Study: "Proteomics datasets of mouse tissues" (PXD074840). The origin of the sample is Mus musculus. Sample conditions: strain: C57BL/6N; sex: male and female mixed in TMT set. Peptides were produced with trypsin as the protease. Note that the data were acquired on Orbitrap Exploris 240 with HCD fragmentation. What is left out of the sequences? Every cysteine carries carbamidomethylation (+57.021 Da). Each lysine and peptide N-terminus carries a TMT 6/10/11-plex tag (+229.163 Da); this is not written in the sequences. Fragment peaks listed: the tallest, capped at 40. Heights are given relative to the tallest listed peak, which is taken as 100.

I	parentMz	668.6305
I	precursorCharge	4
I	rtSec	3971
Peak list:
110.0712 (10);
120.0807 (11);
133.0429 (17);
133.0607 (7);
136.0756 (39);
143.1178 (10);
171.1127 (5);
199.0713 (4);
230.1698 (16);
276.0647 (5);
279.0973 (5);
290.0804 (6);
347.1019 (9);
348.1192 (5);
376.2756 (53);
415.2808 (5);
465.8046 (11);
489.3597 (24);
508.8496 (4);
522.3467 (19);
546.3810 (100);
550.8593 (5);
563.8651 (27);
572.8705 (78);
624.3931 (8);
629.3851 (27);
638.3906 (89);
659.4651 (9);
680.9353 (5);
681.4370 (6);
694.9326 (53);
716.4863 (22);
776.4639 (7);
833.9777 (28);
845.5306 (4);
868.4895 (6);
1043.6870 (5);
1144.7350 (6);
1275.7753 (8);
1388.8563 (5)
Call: KIETITMIYDCEGLGLK, probability 99%
Elemental formula: C111[13C]12H206N23[15N]3O34S2; Monoisotopic mass: 2670.4945 Da; Share of listed intensity explained: 91%; Bond coverage: 14 of 16; Protein: SEC14-like protein 2 (Sec14l2, Q99J08); Position in protein: 145-161; Order not shown by the fragments: K1-E3
Fragment annotation: 133.0429 -> Imm-C(cam) | 136.0756 -> Imm-Y | 143.1178 -> GL-CO internal | 171.1127 -> GL internal | 230.1698 -> tag ion | 276.0647 -> DC internal | 279.0973 -> YD internal | 290.0804 -> CE internal | 347.1019 -> CEG internal | 376.2756 -> y1 | 415.2808 -> b3++ | 465.8046 -> b4++ | 489.3597 -> y2 | 522.3467 -> b5++ | 546.3810 -> y3 | 563.8651 -> b6-H2O++ | 572.8705 -> b6++ | 629.3851 -> b7-H2O++ | 638.3906 -> b7++ | 659.4651 -> y4 | 694.9326 -> b8++ | 716.4863 -> y5 | 776.4639 -> b9++ | 833.9777 -> b10++ | 845.5306 -> y6 | 1043.6870 -> b5 | 1144.7350 -> b6 | 1275.7753 -> b7 | 1388.8563 -> b8